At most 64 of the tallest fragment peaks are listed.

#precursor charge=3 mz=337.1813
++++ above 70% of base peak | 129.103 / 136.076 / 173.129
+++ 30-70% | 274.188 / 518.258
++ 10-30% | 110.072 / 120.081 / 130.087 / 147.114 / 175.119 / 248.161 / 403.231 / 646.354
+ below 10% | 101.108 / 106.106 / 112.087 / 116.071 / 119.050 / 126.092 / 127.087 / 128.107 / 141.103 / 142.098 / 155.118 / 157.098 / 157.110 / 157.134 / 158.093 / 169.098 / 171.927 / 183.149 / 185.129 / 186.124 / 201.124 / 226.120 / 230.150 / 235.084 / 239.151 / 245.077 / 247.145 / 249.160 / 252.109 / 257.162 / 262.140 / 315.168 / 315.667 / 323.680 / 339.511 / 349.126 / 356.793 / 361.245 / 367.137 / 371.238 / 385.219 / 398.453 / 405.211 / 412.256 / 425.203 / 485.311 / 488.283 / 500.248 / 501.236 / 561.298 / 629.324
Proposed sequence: SLYKDEVR - 0.99
Elemental formula: C44H72N12O15 | Error: -1.9 ppm | Explained intensity: 56% | Bonds covered: 6 of 7 | Protein's organism: Neurospora crassa | Observed mass: 1008.522 Da | Order not fixed by the main ion series: S1-L2
Peak annotations: Imm-K at 101.108, Imm-R-NH3 at 112.087, Imm-Y at 136.076, y1-H2O at 157.110, y1-NH3 at 158.093, a2 at 173.129, y1 at 175.119, b2 at 201.124, internal DE at 245.077, y2-NH3 at 257.162, y2 at 274.188, y5-NH3 2+ at 315.168, y5 2+ at 323.680, y3-H2O at 385.219, y3 at 403.231, y6 2+ at 405.211, y4-H2O at 500.248, y4-NH3 at 501.236, y4 at 518.258, y5-NH3 at 629.324, y5 at 646.354

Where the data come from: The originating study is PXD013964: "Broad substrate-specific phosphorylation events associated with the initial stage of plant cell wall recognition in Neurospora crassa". Taxonomy: Neurospora crassa. Sample details: strain: FGSC 2489; genotype: wild type; medium: Vogel's salts, pre-grown on 2% sucrose; treatment: cellobiose; dose: 0.5%; time: 2 minute. Proteins were proteolysed with trypsin. What were the spectra measured on? Q Exactive.